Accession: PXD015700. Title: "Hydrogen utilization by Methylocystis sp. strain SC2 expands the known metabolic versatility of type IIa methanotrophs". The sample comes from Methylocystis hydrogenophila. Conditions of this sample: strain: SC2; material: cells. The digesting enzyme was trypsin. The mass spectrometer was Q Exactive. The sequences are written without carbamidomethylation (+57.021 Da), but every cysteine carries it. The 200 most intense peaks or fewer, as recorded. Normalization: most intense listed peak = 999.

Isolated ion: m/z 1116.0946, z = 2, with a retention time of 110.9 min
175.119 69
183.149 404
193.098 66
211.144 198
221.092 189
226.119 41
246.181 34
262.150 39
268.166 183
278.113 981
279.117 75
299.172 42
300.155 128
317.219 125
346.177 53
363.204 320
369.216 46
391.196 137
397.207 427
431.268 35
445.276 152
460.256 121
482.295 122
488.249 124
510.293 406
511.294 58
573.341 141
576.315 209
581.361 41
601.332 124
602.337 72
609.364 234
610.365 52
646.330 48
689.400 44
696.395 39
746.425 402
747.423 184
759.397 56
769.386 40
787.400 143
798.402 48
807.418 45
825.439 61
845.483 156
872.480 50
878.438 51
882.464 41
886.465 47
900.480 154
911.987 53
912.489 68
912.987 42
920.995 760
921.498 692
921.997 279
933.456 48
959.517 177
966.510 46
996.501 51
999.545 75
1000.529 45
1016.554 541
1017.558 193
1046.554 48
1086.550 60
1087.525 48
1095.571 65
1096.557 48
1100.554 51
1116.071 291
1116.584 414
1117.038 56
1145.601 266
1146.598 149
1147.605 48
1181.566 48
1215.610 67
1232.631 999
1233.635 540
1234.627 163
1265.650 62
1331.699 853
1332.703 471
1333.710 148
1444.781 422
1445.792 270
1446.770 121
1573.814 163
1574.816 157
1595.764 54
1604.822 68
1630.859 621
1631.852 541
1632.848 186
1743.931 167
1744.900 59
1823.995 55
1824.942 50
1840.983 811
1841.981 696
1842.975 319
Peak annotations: 183.149 int LP-CO | 193.098 a2 | 211.144 int LP | 221.092 b2 | 246.181 y2 | 268.166 int GLP | 278.113 b3 | 279.117 b3 M+1 | 299.172 int QAV | 300.155 int IGE | 317.219 y3 | 363.204 a4 | 391.196 b4 | 397.207 int PIGE | 445.276 y4 | 460.256 a5 | 488.249 b5 | 510.293 int PIGEI | 511.294 int PIGEI M+1 | 573.341 a6 | 576.315 y5 | 601.332 b6 | 602.337 b6 M+1 | 609.364 int PIGEIV | 610.365 int PIGEIV M+1 | 689.400 y6 | 746.425 y7 | 747.423 y7 M+1 | 759.397 a8 | 769.386 b8-H2O | 787.400 b8 | 807.418 y16-NH3++ | 845.483 y8 | 872.480 y17++ | 882.464 b9-H2O | 900.480 b9 | 911.987 y18-H2O++ | 912.489 y18-NH3++ | 912.987 y18-NH3++ M+1 | 920.995 y18++ | 921.498 y18++ M+1 | 921.997 y18++ M+2 | 959.517 y9 | 999.545 b10 | 1016.554 y10 | 1017.558 y10 M+1 | 1145.601 y11 | 1146.598 y11 M+1 | 1147.605 y11 M+2 | 1215.610 b12 | 1232.631 y12 | 1233.635 y12 M+1 | 1331.699 y13 | 1332.703 y13 M+1 | 1333.710 y13 M+2 | 1444.781 y14 | 1445.792 y14 M+1 | 1573.814 y15 | 1574.816 y15 M+1 | 1630.859 y16 | 1631.852 y16 M+1 | 1632.848 y16 M+2 | 1743.931 y17 | 1840.983 y18 | 1841.981 y18 M+1 | 1842.975 y18 M+2
Assignment: GYGLPIGEIVSEGNVGLMQAVK, 99%
Monoisotopic mass: 2230.1668 Da | Precursor error: +3.5 ppm | Backbone bonds with an ion: 19 of 21 | From protein: RNA polymerase sigma factor RpoH (rpoH, A0A3G8M1Y4) | Residues whose order the peaks leave open: G1-Y2, V21-K22